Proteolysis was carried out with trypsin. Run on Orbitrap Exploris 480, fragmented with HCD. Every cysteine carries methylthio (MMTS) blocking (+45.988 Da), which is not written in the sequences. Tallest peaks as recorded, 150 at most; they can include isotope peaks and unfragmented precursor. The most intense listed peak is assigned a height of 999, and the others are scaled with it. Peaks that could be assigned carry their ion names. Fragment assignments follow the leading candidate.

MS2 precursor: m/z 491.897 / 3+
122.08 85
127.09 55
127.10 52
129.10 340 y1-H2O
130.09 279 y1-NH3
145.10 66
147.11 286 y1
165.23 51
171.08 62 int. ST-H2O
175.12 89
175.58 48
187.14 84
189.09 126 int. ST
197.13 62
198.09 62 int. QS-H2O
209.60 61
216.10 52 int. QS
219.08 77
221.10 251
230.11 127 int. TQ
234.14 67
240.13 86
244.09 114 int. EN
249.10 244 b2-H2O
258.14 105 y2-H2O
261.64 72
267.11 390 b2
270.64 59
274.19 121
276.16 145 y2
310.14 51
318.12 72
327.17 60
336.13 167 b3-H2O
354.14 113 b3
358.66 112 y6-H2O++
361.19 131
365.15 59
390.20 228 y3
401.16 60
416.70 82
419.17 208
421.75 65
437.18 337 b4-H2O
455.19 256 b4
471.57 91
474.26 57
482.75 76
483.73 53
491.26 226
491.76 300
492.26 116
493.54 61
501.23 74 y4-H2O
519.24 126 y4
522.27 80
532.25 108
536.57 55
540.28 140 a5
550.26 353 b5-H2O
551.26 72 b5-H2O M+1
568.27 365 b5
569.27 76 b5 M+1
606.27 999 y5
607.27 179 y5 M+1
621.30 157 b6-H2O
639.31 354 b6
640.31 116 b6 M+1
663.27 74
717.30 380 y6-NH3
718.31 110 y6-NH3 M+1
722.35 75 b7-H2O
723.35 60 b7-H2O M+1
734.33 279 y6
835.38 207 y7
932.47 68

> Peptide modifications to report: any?
Negative.

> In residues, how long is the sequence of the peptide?
Length: 13 residues.

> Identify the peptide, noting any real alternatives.
EHSTLATQSENEK
Probability: 99%
Also possible: nothing close

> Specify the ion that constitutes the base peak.
Peak at m/z 606.27, assigned y5: the last 5 residues (SENEK), charge 1+.

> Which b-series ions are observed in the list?
b2, b3, b4, b5 and b6.

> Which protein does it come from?
ZZ-type domain-containing protein (AXG93_4368s2420, A0A176VZR7), residues 557 to 569; the same sequence is also encoded elsewhere (other genes: 1).

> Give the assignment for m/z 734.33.
The peak at m/z 734.33 is y6: the last 6 residues (QSENEK), charge 1+.